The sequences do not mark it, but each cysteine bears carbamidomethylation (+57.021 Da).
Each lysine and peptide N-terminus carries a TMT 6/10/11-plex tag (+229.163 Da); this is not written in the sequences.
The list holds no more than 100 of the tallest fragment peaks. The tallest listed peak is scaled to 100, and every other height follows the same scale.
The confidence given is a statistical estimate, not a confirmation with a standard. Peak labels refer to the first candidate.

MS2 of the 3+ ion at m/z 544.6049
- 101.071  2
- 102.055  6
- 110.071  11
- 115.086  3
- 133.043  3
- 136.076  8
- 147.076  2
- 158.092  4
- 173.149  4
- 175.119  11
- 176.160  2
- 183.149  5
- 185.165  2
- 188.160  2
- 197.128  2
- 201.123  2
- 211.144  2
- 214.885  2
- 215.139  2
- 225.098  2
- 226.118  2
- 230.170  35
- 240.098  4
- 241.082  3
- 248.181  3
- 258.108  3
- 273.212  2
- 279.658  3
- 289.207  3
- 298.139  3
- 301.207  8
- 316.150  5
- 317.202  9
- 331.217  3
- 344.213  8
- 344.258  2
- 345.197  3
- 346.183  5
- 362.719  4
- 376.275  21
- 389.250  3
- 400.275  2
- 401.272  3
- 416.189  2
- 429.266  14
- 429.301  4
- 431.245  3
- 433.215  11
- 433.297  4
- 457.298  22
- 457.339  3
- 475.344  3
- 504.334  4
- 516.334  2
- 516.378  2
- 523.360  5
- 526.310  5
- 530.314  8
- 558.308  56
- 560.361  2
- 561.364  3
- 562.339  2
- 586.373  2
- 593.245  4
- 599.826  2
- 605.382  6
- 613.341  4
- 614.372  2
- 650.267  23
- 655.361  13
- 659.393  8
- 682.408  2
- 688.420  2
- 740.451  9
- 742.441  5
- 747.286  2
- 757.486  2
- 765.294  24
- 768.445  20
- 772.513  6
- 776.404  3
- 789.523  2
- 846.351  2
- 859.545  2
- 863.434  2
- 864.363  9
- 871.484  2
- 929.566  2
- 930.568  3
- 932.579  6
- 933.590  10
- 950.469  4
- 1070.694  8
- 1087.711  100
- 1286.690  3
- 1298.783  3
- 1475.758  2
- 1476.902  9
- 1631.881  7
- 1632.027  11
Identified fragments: imm Q at 101.071 | imm E at 102.055 | imm C(cam) at 133.043 | y1-17 at 158.092 | y1 at 175.119 | cleaved tag at 230.170 | a1 at 273.212 | b1 at 301.207 | y4 at 346.183 | a2 at 401.272 | y5-17 at 416.189 | b2 at 429.266 | y5 at 433.215 | a3 at 530.314 | b3 at 558.308 | y6 at 593.245 | y7 at 650.267 | b4 at 655.361 | a5 at 740.451 | y8-18 at 747.286 | y8 at 765.294 | b5 at 768.445 | y9-18 at 846.351 | y9 at 864.363
Hits:
  AQEPLVDGCSGGGR (confidence 0.99)
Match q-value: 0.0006
Observed mass: 1630.793 Da

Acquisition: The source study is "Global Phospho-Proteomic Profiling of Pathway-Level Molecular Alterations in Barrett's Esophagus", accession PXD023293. Source organism: Homo sapiens. Sample details: material: esophageal biopsy; multiplexed: Barrett's esophagus, paired adjacent normal and non-Barrett's control biopsies. Cleavage enzyme: trypsin. Instrument for these spectra: Q Exactive HF-X. Where isotope peaks gave a fragment's charge, it was converted to its singly charged m/z.